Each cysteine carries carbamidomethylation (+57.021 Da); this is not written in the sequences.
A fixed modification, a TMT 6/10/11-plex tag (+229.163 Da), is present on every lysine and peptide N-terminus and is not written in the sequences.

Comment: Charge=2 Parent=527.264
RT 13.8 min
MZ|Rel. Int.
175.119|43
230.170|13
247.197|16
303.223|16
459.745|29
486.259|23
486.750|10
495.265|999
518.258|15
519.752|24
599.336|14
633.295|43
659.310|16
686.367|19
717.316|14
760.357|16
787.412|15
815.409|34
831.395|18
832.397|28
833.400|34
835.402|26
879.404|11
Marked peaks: y1 +R 175.119, b6 879.404, y6-CH4SO 659.310, b4-CH4SO 599.336, b5-CH4SO 686.367, b6-CH4SO 815.409, a1 303.223, p-CH4SO(2+) 495.265, p-H2O(2+) 518.258, intact tag 230.170
Candidate: TM[Oxidation]NASER (about even)

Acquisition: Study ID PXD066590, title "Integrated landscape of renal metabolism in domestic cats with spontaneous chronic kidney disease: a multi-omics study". Origin (species): Felis catus. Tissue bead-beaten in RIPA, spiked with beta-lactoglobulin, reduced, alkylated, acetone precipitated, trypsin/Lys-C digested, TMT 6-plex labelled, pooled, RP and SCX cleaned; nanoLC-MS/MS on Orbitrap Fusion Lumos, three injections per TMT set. Experimental condition: material: kidney medulla. Digestion was done with trypsin. The instrument was Orbitrap Fusion Lumos.